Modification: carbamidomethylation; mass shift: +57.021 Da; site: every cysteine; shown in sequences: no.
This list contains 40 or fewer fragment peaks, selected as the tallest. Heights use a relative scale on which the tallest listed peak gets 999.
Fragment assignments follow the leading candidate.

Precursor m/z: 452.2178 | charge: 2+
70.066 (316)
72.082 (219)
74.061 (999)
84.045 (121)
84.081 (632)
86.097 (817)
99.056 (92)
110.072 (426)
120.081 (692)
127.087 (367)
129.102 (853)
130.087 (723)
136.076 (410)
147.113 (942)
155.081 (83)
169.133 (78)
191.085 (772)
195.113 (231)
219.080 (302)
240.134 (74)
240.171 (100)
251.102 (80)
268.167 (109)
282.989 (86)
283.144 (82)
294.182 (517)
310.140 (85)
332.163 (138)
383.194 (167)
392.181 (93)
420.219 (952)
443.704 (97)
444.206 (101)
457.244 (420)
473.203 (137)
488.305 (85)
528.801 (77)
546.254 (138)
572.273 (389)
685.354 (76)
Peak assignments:
| m/z | ion |
|---|---|
| 147.113 | y1 +K |
| 294.182 | y2 +F |
| 457.244 | y3 +Y |
| 572.273 | y4 +D |
| 685.354 | y5 +L |
| 219.080 | b2 +M(+15.99)A |
| 332.163 | b3 +L |
| 129.102 | y1-H2O |
| 130.087 | y1-NH3 |
| 155.081 | b2-CH4SO |
| 268.167 | b3-CH4SO |
| 383.194 | b4-CH4SO |
| 546.254 | b5-CH4SO |
| 191.085 | a2 |
| 420.219 | parent-CH4SO²⁺ |
| 443.704 | parent-NH3²⁺ |
| 392.181 | int(LDY) |
| 84.081 | immonium K-NH3 |
| 86.097 | immonium L/I |
| 120.081 | immonium F |
| 136.076 | immonium Y |
| 444.206 | parent-NH3²⁺ 13C |
What it could be:
1) M(+15.99)ALDYFK, 99%
Modified residues: oxidation on M1; Error: +0.3 ppm; Bond coverage: 5 of 6; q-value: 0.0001; Observed mass: 902.421 Da; Order not shown by the fragments: M1-A2

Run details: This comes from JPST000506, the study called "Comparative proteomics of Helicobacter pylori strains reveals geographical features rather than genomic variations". Recorded for this sample: organism: Helicobacter pylori. The enzyme used for digestion was trypsin.